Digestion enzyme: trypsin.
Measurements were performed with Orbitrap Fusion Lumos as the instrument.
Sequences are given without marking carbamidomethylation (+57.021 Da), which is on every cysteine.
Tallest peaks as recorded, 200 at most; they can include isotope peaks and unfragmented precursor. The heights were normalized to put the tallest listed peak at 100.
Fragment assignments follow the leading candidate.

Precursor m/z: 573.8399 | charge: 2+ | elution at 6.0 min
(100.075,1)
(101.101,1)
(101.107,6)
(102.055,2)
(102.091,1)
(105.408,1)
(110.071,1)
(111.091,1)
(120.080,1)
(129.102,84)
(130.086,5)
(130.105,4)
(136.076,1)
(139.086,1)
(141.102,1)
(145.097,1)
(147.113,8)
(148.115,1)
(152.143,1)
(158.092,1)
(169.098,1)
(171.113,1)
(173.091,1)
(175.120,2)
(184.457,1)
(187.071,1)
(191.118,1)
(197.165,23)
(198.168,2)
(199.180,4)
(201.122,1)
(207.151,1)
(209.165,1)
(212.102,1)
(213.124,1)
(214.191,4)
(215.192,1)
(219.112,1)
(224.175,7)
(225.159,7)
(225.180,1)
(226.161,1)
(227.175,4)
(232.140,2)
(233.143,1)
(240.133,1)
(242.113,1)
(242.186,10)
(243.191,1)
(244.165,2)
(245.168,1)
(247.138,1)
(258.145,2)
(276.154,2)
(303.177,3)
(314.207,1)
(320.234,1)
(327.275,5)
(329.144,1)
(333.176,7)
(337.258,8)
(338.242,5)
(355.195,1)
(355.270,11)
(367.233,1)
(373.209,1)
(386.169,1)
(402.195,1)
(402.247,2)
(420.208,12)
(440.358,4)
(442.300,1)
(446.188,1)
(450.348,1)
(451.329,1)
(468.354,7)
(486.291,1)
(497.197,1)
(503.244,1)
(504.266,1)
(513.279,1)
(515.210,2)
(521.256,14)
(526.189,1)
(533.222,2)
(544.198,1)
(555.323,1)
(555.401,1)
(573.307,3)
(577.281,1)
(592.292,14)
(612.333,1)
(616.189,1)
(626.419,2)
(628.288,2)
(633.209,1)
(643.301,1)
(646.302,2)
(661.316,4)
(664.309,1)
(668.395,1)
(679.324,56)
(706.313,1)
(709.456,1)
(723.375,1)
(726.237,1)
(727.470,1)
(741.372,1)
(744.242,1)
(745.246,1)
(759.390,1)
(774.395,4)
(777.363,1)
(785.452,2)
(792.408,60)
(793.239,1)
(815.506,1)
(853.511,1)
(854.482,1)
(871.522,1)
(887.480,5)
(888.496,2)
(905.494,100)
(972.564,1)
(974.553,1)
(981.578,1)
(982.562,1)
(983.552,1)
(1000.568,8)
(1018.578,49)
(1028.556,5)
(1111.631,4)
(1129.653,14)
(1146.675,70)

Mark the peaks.
147.113: y1 +K
276.154: y2 +E
333.176: y3 +G
420.208: y4 +S
521.256: y5 +T
592.292: y6 +A
679.324: y7 +S
792.408: y8 +L
905.494: y9 +L
1018.578: y10 +L
242.186: b2 +KL
355.270: b3 +L
468.354: b4 +L
626.419: b6 +SA
727.470: b7 +T
871.522: b9 +SG
1000.568: b10 +E
129.102: y1-H2O
130.086: y1-NH3
258.145: y2-H2O
402.195: y4-H2O
503.244: y5-H2O
661.316: y7-H2O
774.395: y8-H2O
887.480: y9-H2O
224.175: b2-H2O
225.159: b2-NH3
337.258: b3-H2O
338.242: b3-NH3
450.348: b4-H2O
451.329: b4-NH3
709.456: b7-H2O
853.511: b9-H2O
982.562: b10-H2O
101.107: a1
214.191: a2
327.275: a3
440.358: a4
1146.675: precursor
145.097: int(AT-CO)
173.091: int(AT)
187.071: int(GE)
199.180: int(LL-CO)
201.122: int(LS)
227.175: int(LL)
314.207: int(LLS)
373.209: int(LSAT)
102.055: immonium E
130.105: y1-H2O iso1
148.115: y1 iso1
215.192: a2 iso1
225.180: b2-H2O iso1
226.161: b2-NH3 iso1
243.191: b2 iso1

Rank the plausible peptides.
KLLLSATSGEK
Match confidence: very high

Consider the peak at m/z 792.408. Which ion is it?
m/z 792.408 is labelled y8, which refers to the last 8 residues (LSATSGEK), charge 1+.